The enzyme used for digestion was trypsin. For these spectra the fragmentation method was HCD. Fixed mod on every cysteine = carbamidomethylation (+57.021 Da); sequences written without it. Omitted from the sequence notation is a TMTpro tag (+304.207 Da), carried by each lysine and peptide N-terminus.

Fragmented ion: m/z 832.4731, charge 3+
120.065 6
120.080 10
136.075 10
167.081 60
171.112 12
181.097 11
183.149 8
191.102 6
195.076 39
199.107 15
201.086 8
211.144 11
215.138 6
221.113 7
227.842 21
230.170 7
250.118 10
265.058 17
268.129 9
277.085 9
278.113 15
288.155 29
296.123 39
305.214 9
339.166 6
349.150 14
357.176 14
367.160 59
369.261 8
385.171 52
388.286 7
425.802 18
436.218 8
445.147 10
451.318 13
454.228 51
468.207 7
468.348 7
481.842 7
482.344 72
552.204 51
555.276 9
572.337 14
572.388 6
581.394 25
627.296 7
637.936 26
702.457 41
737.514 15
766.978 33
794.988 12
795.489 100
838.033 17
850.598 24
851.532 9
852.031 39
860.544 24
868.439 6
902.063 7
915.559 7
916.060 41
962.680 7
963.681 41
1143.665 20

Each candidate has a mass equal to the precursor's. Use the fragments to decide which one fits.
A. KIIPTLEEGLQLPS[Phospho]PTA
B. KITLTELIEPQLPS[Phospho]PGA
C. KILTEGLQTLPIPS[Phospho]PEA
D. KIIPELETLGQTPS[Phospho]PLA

Answer: A
Count of matched b and y ions: 16 for A, 4 for B, 7 for C and 9 for D.

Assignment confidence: confident
Labelled peaks: 795.489 b9++, 482.344 b3++, 454.228 y5-H3PO4, 552.204 y5, 702.457 b7++, 963.681 b3, 916.060 b11++, 852.031 b10++, 766.978 b8++, 288.155 y3, 637.936 b6++, 581.394 b5++, 850.598 b2, 425.802 b2++, 265.058 int. PS[Phospho], 737.514 b1, 199.107 int. PT, 357.176 y4-H3PO4, 171.112 int. GL, 181.097 int. PT-H2O, 211.144 int. IP, 305.214 cleaved tag, 183.149 int. IP-CO, 369.261 b1++, 627.296 int. PTLEEG, 191.102 y2, 572.388 b5-H2O++, 215.138 int. TL